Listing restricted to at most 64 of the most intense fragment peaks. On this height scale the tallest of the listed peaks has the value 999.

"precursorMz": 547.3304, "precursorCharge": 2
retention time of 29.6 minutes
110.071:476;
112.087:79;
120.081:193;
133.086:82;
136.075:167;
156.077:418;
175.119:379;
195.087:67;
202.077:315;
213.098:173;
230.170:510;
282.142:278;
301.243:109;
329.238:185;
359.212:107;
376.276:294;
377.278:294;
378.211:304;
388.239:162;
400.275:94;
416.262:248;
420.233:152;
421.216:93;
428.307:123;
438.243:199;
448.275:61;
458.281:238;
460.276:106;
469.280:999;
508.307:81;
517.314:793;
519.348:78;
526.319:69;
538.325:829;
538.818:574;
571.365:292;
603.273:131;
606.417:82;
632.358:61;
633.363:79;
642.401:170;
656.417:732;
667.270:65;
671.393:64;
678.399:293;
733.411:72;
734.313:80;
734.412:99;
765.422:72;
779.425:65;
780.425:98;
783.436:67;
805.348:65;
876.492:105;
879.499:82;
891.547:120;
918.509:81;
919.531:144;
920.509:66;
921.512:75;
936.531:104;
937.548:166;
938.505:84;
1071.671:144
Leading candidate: unassigned
Precursor neutral mass: 1092.646 Da

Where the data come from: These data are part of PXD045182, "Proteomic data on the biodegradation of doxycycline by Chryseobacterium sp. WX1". The sample was taken from Chryseobacterium sp. P567. Digest: trypsin. Spectra from Orbitrap Exploris 480, fragmentation method HCD.